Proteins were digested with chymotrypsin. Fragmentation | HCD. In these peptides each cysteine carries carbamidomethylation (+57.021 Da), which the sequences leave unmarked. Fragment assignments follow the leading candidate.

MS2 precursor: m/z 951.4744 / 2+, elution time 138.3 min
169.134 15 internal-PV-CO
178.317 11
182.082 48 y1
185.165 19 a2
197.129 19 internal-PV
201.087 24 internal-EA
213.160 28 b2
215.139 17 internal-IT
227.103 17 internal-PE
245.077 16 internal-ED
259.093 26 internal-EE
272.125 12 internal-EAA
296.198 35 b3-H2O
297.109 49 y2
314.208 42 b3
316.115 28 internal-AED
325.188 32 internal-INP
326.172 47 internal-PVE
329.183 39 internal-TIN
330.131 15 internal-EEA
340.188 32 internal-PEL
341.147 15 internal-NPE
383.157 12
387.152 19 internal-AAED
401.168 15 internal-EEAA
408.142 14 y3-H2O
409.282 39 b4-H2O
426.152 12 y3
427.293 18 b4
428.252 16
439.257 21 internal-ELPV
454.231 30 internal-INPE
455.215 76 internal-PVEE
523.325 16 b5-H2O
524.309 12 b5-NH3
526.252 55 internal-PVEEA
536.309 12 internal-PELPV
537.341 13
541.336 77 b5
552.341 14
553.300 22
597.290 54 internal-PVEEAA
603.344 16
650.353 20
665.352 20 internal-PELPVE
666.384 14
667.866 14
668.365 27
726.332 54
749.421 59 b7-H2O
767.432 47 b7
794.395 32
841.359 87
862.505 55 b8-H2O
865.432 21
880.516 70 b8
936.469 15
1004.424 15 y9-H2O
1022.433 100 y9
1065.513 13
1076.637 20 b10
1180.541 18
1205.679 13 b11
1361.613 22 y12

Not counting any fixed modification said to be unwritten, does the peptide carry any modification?
The answer is no.

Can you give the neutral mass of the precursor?
Taking the proton mass 1.00728 off the m/z and then multiplying by 2 gives 1900.934 Da.

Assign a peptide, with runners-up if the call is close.
VITINPELPVEEAAEDY
Assignment confidence: confident
Alternatives: none

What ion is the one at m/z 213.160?
That peak, m/z 213.160, is b2: the first 2 residues (VI), charge 1+.

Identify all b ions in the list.
b2, b3, b4, b5, b7, b8, b10 and b11.